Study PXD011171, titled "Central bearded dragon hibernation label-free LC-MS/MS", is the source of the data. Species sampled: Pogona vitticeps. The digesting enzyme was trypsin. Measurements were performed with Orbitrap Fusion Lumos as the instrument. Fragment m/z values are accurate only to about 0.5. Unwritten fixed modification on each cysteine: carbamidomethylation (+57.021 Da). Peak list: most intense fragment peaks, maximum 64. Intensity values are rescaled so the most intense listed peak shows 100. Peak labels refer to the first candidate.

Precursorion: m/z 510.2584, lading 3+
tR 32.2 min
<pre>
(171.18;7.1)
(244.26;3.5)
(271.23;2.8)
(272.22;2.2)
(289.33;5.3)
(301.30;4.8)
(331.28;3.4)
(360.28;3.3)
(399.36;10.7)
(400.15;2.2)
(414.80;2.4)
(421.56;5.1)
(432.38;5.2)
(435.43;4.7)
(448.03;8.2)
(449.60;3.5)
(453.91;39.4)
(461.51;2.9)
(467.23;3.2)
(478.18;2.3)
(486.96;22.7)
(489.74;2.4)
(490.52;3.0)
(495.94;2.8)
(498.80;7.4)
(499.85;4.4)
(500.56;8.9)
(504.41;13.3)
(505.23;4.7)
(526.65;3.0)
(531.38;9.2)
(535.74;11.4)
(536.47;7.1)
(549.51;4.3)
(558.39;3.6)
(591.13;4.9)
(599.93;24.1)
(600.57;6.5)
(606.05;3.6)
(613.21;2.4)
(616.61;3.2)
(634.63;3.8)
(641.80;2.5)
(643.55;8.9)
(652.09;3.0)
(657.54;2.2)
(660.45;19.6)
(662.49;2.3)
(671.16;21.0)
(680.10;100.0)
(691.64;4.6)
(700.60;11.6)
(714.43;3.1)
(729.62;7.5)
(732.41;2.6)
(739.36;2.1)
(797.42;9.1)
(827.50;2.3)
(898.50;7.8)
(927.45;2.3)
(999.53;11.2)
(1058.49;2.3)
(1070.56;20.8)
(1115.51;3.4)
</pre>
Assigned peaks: {"y2": 244.26, "y3": 301.30, "y4": 432.38, "y5": 531.38, "y6": 660.45, "y7": 797.42, "y7++": 399.36, "y8": 898.50, "y9": 999.53, "y9++": 500.56, "y10": 1070.56, "y10++": 535.74, "y11++": 599.93, "y12++": 680.10, "y12+++": 453.91, "y13++": 729.62, "y13+++": 486.96, "b2": 171.18, "b3": 331.28, "b7": 732.41, "b8++": 435.43, "b10++": 549.51, "b12++": 643.55, "y12-H2O++": 671.16, "b7-H2O": 714.43, "precursor-H2O+++": 504.41}
Proposed peptides: {"AVCKATTHEVMGPK": 0.99}
PTMs: only the fixed ones
Elemental formula: C64H109N19O20S2
Monoisotopic mass: 1527.7538 Da
Precursor mass error: -0.3 ppm
Matched intensity: 73%
Observed mass: 1527.753 Da